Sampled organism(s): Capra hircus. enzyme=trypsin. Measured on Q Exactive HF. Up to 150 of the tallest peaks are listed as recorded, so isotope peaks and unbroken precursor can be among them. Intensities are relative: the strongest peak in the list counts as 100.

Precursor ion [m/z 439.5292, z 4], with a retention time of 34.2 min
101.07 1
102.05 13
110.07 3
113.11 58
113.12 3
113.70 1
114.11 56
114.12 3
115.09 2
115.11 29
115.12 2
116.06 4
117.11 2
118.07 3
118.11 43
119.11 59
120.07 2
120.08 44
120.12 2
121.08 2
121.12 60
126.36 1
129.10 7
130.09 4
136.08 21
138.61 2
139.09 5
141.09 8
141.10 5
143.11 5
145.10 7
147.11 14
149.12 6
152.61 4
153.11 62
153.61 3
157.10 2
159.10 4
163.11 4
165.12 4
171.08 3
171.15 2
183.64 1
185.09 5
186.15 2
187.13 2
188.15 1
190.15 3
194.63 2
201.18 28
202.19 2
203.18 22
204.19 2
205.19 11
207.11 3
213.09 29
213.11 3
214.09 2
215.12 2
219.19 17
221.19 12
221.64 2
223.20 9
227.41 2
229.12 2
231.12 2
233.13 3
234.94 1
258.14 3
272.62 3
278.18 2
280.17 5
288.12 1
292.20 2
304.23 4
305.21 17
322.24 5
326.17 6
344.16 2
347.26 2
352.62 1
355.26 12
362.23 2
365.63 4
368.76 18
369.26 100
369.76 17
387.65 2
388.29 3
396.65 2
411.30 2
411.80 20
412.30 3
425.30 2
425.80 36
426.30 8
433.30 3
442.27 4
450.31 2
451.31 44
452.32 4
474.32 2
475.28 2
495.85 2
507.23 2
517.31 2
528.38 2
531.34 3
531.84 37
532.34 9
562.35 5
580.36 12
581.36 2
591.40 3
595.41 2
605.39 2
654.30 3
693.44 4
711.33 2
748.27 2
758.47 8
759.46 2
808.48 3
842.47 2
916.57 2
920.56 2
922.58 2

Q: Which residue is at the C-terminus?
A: That is lysine (K).

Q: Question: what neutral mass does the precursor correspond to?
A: 1754.088 Da, i.e. (m/z − 1.00728) × 4.

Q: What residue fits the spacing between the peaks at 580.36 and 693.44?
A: The gap equals 113.08 and corresponds to leucine or isoleucine (L/I), which has a residue mass of 113.08.

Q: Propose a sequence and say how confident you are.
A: (itraq8)-K(itraq8)LPDLEK(itraq8) 90%

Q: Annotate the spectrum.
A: 369.26 is b1^2; 121.12 is reporter ion; 119.11 is reporter ion; 113.11 is reporter ion; 114.11 is reporter ion; 451.31 is y1; 118.11 is reporter ion; 531.84 is b4^2; 425.80 is b2^2; 115.11 is reporter ion; 369.76 is b1^2 13C; 305.21 is cleaved tag; 102.05 is imm E; 580.36 is y2; 532.34 is b4^2 13C; 426.30 is b2^2 13C; 562.35 is y2-H2O; 693.44 is y3; 452.32 is y1 13C; 113.12 is reporter ion; 114.12 is reporter ion; 433.30 is y1-H2O; 120.12 is reporter ion; 115.12 is reporter ion; 474.32 is b3^2; 117.11 is reporter ion; 581.36 is y2 13C

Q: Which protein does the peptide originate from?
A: Golgi-resident adenosine 3',5'-bisphosphate 3'-phosphatase (BPNT2, A0A452ECI8), residues 349 to 355; it is shared, with other genes numbering 3.